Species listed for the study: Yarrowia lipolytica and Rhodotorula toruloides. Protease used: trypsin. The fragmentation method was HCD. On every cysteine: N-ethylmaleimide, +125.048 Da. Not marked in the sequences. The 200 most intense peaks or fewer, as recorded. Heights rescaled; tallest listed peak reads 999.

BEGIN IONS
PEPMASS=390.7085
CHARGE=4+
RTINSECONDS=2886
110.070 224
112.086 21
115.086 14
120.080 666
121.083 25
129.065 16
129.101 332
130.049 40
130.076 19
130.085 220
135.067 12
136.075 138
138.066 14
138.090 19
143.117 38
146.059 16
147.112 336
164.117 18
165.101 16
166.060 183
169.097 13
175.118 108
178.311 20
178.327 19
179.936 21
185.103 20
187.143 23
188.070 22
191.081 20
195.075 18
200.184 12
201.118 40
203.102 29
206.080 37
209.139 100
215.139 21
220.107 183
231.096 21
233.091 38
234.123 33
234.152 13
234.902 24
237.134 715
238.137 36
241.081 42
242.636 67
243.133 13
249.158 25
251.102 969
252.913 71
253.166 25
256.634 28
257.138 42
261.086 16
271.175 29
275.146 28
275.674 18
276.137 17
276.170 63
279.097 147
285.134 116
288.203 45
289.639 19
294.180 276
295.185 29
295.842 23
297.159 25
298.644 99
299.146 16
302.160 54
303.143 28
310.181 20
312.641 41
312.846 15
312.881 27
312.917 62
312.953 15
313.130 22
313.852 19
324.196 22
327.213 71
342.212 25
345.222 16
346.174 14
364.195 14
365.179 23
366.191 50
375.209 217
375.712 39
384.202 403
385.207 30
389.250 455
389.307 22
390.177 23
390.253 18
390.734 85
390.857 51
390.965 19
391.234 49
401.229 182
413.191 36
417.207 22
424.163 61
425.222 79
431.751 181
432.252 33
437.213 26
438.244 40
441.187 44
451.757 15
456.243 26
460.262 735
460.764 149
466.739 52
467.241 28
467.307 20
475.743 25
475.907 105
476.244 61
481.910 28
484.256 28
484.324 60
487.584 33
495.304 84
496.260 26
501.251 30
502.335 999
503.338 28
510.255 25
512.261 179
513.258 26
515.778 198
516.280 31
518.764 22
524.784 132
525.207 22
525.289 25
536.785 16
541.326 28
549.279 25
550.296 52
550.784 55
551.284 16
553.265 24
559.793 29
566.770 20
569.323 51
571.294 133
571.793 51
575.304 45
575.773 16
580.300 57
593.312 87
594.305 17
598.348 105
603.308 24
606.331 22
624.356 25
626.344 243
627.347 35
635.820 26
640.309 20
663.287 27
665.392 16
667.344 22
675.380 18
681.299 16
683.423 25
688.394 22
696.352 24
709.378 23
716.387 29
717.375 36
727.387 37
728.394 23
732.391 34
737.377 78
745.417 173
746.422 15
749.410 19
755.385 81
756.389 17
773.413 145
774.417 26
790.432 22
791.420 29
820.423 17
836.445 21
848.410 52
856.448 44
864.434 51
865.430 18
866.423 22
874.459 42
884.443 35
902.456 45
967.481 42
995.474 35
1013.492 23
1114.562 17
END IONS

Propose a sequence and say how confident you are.
VHFQEGIRPAMFK
Chance of being right: 99%

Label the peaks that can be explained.
110.070 is imm H, 112.086 is imm R-NH3, 120.080 is imm F, 121.083 is imm F iso1, 129.101 is y_1-H2O+, 130.085 is y_1-NH3+, 147.112 is y_1+, 169.097 is int(PA), 209.139 is a_2+, 237.134 is b_2+, 238.137 is b_2+ iso1, 256.634 is b_4++, 257.138 is int(HF-CO), 276.170 is y_2-H2O+, 285.134 is int(HF), 294.180 is y_2+, 295.185 is y_2+ iso1, 297.159 is y_5++, 312.641 is b_5-NH3++, 327.213 is int(GIR), 366.191 is b_3-H2O+, 375.209 is y_6++, 375.712 is y_6++ iso1, 384.202 is b_3+, 385.207 is b_3+ iso1, 413.191 is int(HFQ), 425.222 is y_3+, 431.751 is y_7++, 432.252 is y_7++ iso1, 460.262 is y_8++, 460.764 is y_8++ iso1, 475.743 is b_8-NH3++, 484.256 is b_8++, 487.584 is y_12+++, 496.260 is y_4+, 512.261 is b_4+, 515.778 is y_9-H2O++, 516.280 is y_9-H2O++ iso1, 524.784 is y_9++, 525.289 is y_9++ iso1, 559.793 is b_10-NH3++, 580.300 is y_10-NH3++, 593.312 is y_5+, 681.299 is b_6-NH3+, 732.391 is y_6-NH3+, 749.410 is y_6+

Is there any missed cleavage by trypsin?
Missed sites: 0.

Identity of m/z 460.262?
The m/z 460.262 peak is y_8++, meaning the last 8 residues (GIRPAMFK), charge 2+.